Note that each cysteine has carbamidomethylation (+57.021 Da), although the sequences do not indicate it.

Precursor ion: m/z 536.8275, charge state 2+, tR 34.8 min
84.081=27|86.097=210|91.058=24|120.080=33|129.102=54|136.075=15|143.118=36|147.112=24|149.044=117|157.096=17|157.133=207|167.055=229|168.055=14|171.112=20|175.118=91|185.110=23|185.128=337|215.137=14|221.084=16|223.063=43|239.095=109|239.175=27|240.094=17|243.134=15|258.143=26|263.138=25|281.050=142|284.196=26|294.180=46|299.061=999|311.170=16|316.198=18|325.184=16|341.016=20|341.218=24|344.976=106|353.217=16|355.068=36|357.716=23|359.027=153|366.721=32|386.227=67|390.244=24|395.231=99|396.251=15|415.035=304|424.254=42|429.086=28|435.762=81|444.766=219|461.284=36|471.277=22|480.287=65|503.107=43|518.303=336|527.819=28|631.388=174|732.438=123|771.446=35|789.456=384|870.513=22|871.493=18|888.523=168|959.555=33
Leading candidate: LAVGTIGASKR
Confidence: 99%
Mods: none | Monoisotopic mass: 1071.6400 Da | Error: +0.4 ppm | Bonds covered: 9 of 10 | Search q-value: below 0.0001 | Taxon: Bacillus atrophaeus | Precursor neutral mass: 1071.640 Da | Order taken from the database: S9-K10
Fragment matches: y1 175.118, y3 390.244, y4 461.284, y5 518.303, y6 631.388, y6^2+ 316.198, y7 732.438, y7^2+ 366.721, y8 789.456, y8^2+ 395.231, y9 888.523, y9^2+ 444.766, y10 959.555, y10^2+ 480.287, b2 185.128, b3 284.196, b4 341.218, y7-H2O^2+ 357.716, y8-H2O 771.446, y8-H2O^2+ 386.227, y9-H2O 870.513, y9-NH3 871.493, y9-H2O^2+ 435.762, y10-H2O^2+ 471.277, b5-H2O 424.254, a2 157.133, precursor-H2O^2+ 527.819, internal VG-CO 129.102, internal AV-CO 143.118, internal VG 157.096, internal AV 171.112, internal TI 215.137, internal VGT 258.143, imm. K-NH3 84.081, imm. L/I 86.097

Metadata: The sample is from Bacillus atrophaeus ATCC 9372. Sample conditions: strain: ATCC 9372; material: spores; extract: SDS-PAGE single band, trypsin digest. The protease here was trypsin. The instrument used was Q Exactive HF.